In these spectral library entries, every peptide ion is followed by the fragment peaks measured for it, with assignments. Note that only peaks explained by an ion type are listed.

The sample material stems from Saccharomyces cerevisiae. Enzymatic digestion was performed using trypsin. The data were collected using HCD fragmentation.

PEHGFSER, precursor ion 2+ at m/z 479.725
102.0552	68	E immonium
110.0717	888	H immonium
120.0816	101	F immonium
175.1203	292	y(1)
195.0896	50	HG internal
199.1082	310	a(2)
227.1042	83	b(2)
249.0992	54	EH-18 internal
267.1119	71	EH internal
364.1635	55	b(3)
366.6761	880	y(6)^2
391.1965	77	y(3)
422.1917	166	y(7)-18^2
431.1949	79	y(7)^2
538.2620	134	y(4)
595.2854	999	y(5)
732.3430	544	y(6)
861.3904	242	y(7)
Confidence: 99%

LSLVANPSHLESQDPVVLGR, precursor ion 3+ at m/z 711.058
110.0717	439	H immonium
173.1293	354	a(2)
175.1201	258	y(1)
201.1235	383	b(2)
232.1418	161	y(2)
296.1977	545	b(3)-18
314.2088	140	b(3)
345.2256	167	y(3)
640.4166	999	y(6)
675.3649	163	y(12)^2
675.8629	219	y(12)^2 iso1
767.4008	355	y(14)^2
824.4331	174	y(15)^2
859.9511	237	y(16)^2
970.5338	227	y(9)
1099.5840	471	y(10)
1212.6554	363	y(11)
Confidence: 99%

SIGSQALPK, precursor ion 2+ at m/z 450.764
101.0715	31	Q immonium
129.1025	53	y(1)-18
130.0867	19	y(1)-17
147.1132	40	y(1)
173.1291	999	a(2)
201.1243	105	b(2)
226.1564	29	y(2)-18
244.1666	270	y(2)
255.1095	11	GSQ-18 internal
258.1461	15	b(3)
273.1195	53	GSQ internal
287.1363	16	SQA internal
344.1578	180	GSQA internal
357.2503	34	y(3)
428.2937	18	y(4)
556.3469	11	y(5)
643.3859	25	y(6)
682.3901	16	y(7)-18
700.4012	345	y(7)
Confidence: 99%